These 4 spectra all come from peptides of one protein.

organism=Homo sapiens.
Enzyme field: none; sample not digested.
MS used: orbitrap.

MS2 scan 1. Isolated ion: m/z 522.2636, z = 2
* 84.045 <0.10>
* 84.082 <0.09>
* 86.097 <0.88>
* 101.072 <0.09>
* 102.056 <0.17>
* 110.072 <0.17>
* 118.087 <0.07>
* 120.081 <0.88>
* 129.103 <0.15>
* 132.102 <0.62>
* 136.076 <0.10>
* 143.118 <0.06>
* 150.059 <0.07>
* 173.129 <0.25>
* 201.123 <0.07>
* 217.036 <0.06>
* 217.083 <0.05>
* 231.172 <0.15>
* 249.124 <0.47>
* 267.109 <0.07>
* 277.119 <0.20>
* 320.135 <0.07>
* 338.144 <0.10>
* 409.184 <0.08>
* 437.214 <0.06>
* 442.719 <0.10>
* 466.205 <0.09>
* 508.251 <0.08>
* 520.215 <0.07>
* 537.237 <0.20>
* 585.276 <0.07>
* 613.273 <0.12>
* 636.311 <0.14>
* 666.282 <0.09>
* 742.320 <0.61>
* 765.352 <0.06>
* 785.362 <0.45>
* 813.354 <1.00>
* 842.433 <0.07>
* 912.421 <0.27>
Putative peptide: FEQAHEAVI, 95%
Interpreted peaks: {"813.354": "b7+", "120.081": "imm F", "86.097": "imm L/I", "132.102": "y1+", "742.320": "b6+", "249.124": "a2+", "785.362": "a7+", "912.421": "b8+", "277.119": "b2+", "110.072": "imm H", "102.056": "imm E", "231.172": "y2+", "613.273": "b5+", "84.045": "imm E-H2O", "338.144": "AHE internal", "466.205": "EQAH internal", "101.072": "imm Q", "409.184": "AHEA internal", "267.109": "HE internal", "585.276": "a5+", "320.135": "AHE-H2O internal", "437.214": "HEAV internal"}

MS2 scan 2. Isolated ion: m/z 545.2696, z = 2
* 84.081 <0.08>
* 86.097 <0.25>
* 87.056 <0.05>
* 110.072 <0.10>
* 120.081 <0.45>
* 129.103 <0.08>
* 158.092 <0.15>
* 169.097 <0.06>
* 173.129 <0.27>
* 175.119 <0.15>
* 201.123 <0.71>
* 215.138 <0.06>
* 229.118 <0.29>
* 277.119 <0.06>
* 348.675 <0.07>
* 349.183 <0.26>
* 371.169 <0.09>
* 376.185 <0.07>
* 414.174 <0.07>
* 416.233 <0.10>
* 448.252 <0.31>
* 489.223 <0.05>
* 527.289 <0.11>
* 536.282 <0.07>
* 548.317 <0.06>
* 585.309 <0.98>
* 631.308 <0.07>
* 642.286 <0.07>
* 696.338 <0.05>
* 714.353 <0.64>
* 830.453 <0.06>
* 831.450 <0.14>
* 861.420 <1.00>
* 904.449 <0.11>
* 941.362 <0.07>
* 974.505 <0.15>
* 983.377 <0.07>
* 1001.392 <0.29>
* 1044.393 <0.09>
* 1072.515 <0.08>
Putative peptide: DLFEHVSSR, 99%
Interpreted peaks: {"861.420": "y7+", "585.309": "y5+", "201.123": "a2+", "714.353": "y6+", "120.081": "imm F", "448.252": "y4+", "229.118": "b2+", "349.183": "y3+", "86.097": "imm L/I", "175.119": "y1+", "974.505": "y8+", "158.092": "y1-NH3+", "110.072": "imm H", "376.185": "b3+", "414.174": "FEH internal", "642.286": "b5+", "348.675": "y6-H2O++", "277.119": "FE internal", "696.338": "y6-H2O+"}

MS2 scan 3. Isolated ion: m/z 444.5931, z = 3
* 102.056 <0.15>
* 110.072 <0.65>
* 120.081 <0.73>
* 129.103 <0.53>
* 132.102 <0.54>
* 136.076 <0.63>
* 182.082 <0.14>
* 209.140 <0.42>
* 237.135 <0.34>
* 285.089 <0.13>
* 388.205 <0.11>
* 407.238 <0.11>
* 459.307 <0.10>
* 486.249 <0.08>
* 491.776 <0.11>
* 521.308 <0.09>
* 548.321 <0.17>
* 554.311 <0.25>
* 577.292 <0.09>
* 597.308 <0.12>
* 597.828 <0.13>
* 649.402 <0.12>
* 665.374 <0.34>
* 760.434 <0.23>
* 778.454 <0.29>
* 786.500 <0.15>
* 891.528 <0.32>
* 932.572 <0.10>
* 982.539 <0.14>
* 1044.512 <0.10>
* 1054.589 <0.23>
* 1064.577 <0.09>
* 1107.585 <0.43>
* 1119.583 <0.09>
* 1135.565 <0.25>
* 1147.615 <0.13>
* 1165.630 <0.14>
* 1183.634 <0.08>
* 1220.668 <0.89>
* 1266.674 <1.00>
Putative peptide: HVLGFLARKQY, 99%
Interpreted peaks: {"120.081": "imm F", "110.072": "imm H", "136.076": "imm Y", "209.140": "a2+", "237.135": "b2+", "665.374": "y5+", "778.454": "y6+", "554.311": "b5+", "548.321": "y9++", "982.539": "y8+", "182.082": "y1+", "407.238": "b4+", "491.776": "y8++"}
Probably mixed in: M(ox)EYLEKKNFI, 3+, precursor 444.23. Ions: y1+ 132.102, y4+ 521.308, y5+ 649.402, y7+ 891.528, y8+ 1054.589, y9+ 1183.634

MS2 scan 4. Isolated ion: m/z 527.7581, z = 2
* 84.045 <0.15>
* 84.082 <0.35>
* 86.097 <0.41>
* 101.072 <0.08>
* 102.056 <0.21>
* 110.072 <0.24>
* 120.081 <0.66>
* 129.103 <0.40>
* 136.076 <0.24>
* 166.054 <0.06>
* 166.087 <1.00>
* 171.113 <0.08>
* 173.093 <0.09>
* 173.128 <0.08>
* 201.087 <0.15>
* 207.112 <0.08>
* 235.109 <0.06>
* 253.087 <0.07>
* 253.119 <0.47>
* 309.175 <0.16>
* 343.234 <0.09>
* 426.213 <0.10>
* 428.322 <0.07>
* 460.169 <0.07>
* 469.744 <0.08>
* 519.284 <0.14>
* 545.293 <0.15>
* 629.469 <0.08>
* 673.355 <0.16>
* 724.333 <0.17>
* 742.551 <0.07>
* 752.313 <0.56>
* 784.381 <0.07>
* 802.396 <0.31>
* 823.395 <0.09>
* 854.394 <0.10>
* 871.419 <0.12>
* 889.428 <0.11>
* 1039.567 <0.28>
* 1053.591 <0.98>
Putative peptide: KTISDQESF, 99%
Interpreted peaks: {"166.087": "y1+", "120.081": "imm F", "253.119": "y2+", "86.097": "imm L/I", "84.082": "imm K-NH3", "802.396": "b7+", "102.056": "imm E", "673.355": "b6+", "545.293": "b5+", "84.045": "imm E-H2O", "871.419": "b8-H2O+", "889.428": "b8+", "343.234": "b3+", "101.072": "imm Q", "784.381": "b7-H2O+", "460.169": "SDQE internal", "235.109": "y2-H2O+"}

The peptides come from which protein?
Unconventional myosin-X (MYO10, Q9HD67).